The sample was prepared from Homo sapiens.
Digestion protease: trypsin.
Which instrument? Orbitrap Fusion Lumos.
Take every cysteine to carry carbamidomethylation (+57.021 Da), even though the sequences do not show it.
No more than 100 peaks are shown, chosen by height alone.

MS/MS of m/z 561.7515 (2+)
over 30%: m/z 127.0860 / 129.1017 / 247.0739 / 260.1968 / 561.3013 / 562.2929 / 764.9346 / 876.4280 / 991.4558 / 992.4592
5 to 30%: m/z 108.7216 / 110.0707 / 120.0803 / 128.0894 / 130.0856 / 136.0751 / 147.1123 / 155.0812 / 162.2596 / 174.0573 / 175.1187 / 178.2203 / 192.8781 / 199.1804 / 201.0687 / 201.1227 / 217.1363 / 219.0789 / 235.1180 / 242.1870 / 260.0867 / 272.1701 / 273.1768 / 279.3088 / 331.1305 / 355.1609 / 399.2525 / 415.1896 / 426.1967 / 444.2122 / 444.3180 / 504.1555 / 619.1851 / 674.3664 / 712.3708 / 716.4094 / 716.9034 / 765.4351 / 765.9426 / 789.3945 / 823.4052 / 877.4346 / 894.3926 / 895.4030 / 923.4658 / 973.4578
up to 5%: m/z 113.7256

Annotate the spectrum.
[(147.1123, "y1"), (260.1968, "y2"), (444.3180, "y4"), (674.3664, "y6"), (789.3945, "y7"), (876.4280, "y8"), (991.4558, "y9"), (247.0739, "b2"), (129.1017, "y1-H2O"), (130.0856, "y1-NH3"), (242.1870, "y2-H2O"), (219.0789, "a2"), (877.4346, "y8 isotope"), (992.4592, "y9 isotope")]

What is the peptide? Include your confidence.
MDSDDDALLK [99%]

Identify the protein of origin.
Short-chain dehydrogenase/reductase 3 (DHRS3, O75911), residues 133 to 142.